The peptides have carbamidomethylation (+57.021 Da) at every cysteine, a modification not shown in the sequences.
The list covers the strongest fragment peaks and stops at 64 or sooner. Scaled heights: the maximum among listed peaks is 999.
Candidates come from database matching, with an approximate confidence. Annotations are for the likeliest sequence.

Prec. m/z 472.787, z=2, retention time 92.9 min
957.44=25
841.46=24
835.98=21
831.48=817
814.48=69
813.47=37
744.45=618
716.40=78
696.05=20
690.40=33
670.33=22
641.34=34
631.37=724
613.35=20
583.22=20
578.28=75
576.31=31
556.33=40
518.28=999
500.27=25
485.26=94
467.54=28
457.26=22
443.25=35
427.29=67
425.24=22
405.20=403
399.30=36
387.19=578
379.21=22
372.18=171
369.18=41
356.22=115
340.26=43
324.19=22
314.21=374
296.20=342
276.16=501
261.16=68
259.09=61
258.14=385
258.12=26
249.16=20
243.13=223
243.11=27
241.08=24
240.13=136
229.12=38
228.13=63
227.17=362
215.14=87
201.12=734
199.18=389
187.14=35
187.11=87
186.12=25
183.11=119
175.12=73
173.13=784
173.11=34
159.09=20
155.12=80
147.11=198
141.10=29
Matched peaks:
518.28 → y4
831.48 → y7
173.13 → a2
201.12 → b2
631.37 → y5
744.45 → y6
387.19 → y3-18
276.16 → y2
405.20 → y3
199.18 → int LI-28
258.14 → y2-18
314.21 → b3
227.17 → int LI
296.20 → b3-18
243.13 → int IE
147.11 → y1
372.18 → int IEE
183.11 → b2-18
356.22 → int IIE
485.26 → int IIEE
215.14 → int IE-28
427.29 → b4
259.09 → int EE
340.26 → int LII
813.47 → y7-18
399.30 → a4
500.27 → y4-18
241.08 → int EE-18
613.35 → y5-18
Best match: LSLIIEEK [99%]
Elemental formula: C43H77N9O14 | Calculated mass: 943.5590 Da | Bond coverage: 7 of 7 | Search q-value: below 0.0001 | Precursor neutral mass: 943.559 Da

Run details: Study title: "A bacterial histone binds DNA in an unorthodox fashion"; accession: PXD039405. Sample conditions: organism: Bdellovibrio bacteriovorus; material: cells; extract: whole cell extract; method: Q Exactive, HCD, 120 min gradient. The protease here was trypsin. Fragmentation was done with HCD.